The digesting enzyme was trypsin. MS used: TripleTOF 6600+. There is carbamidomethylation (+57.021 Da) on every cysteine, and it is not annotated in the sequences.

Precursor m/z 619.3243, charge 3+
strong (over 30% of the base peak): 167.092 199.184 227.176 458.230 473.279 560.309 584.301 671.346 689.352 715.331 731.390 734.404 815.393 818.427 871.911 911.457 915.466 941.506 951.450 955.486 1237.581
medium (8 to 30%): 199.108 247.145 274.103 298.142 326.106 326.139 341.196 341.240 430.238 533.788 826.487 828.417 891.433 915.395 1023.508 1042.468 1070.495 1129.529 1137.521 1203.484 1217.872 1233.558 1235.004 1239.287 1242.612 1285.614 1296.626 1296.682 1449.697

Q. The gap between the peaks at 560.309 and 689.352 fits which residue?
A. For a gap of 129.043, the match is glutamate (E), with residue mass 129.043.

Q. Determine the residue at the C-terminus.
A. Arginine, R.

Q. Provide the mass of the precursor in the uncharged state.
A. Result 1854.951 Da; calc: (m/z − 1.00728) × 3.

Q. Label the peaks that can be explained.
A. 199.184 = a2; 227.176 = b2; 458.230 = y8^2; 473.279 = y4; 560.309 = y5; 584.301 = b10^2; 671.346 = y6-H2O; 689.352 = y6; 815.393 = y14^2; 826.487 = b7; 915.466 = y8; 941.506 = b8; 1129.529 = y10; 1242.612 = y11; 1296.626 = b11; 1449.697 = y13-NH3

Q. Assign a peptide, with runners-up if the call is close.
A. {"ILYSHLVDPEESLQGR": "very strong, 99%"}